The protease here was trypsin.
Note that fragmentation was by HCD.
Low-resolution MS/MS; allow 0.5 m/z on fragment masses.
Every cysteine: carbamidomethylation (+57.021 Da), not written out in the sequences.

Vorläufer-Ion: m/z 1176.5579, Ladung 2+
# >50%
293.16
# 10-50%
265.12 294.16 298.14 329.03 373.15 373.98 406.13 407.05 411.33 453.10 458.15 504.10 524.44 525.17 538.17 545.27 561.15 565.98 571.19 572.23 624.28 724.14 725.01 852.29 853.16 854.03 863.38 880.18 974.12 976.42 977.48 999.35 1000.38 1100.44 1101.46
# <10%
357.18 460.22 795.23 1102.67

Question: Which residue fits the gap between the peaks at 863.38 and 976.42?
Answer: Measured gap 113.04 versus residue mass 113.08: a match to leucine or isoleucine (L/I).

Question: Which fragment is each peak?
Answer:
373.15 y3 +PTR
504.10 y4 +M
561.15 y5 +G
724.14 y6 +Y
795.23 y7 +A
852.29 y8 +G
999.35 y9 +F
1100.44 y10 +T
974.12 y17++
293.16 b2 +YE
406.13 b3 +I
863.38 b7
976.42 b8 +I
265.12 a2
538.17 a4
373.98 y3 13C
1000.38 y9 13C

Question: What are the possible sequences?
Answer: YEICPAEIIYTFGAYGMPTR 99%

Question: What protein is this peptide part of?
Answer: Stage V sporulation protein R (spoVR, P37875), residues 32 to 51.

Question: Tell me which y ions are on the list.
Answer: y3, y4, y5, y6, y7, y8, y9, y10 and y17.